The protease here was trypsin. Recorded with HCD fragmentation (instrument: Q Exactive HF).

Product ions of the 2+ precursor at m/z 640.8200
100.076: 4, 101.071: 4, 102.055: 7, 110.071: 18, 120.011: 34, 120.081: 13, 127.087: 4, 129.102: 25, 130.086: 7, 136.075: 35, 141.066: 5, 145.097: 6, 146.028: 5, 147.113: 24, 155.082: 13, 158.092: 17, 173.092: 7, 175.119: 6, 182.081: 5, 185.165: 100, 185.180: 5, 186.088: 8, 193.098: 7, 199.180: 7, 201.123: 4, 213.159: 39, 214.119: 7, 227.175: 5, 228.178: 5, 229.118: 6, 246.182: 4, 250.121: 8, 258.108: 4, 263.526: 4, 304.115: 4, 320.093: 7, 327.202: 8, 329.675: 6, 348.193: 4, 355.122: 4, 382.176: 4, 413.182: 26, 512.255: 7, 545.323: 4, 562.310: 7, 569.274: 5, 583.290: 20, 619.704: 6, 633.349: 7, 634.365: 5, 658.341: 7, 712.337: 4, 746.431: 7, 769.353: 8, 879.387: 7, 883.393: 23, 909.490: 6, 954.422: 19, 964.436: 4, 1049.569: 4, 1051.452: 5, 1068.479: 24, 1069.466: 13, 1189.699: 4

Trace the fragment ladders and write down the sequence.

The precursor's neutral mass is 1279.625 Da, given m/z 640.8200 and charge 2+.

The y-ion series, read from the C-terminus, with a start of 19.018 (water plus a proton):
y1 147.113: +128.095 = K
y2 250.121: +103.008 = C
y3 413.182: +163.061 = Y
y4 512.255: +99.073 = V
y5 583.290: +71.035 = A
y6 712.337: +129.047 = E
y7 769.353: +57.016 = G
y8 883.393: +114.040 = N
y9 954.422: +71.029 = A
y10 1068.479: +114.057 = N
The whole peptide (MH+) lies 212.15 above the last y ion, matching a gap (could be L/I + V, in either order)

The b ions, taken from the N-terminus, build up from a proton (1.007):
b2 213.159: +212.152 = a gap (could be L/I + V, in either order)
b3 327.202: +114.043 = N

That gives <gap 212.152>NANGEAVYCK; these steps do not settle the rest.

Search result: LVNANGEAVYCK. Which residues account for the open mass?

LV weighs 212.152, for the gap of 212.152.
Its calculated mass is 1279.623 Da, and the precursor gives 1279.625.

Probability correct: 0.99
Fragment matches: 147.113 [y1+], 250.121 [y2+], 413.182 [y3+], 512.255 [y4+], 583.290 [y5+], 712.337 [y6+], 769.353 [y7+], 883.393 [y8+], 954.422 [y9+], 1068.479 [y10+], 213.159 [b2+], 327.202 [b3+], 129.102 [y1-H2O+], 130.086 [y1-NH3+], 1051.452 [y10-NH3+], 185.165 [a2+], 158.092 [internal NA-CO], 186.088 [internal NA], 214.119 [internal VN], 258.108 [internal GEA], 102.055 [E immonium], 136.075 [Y immonium]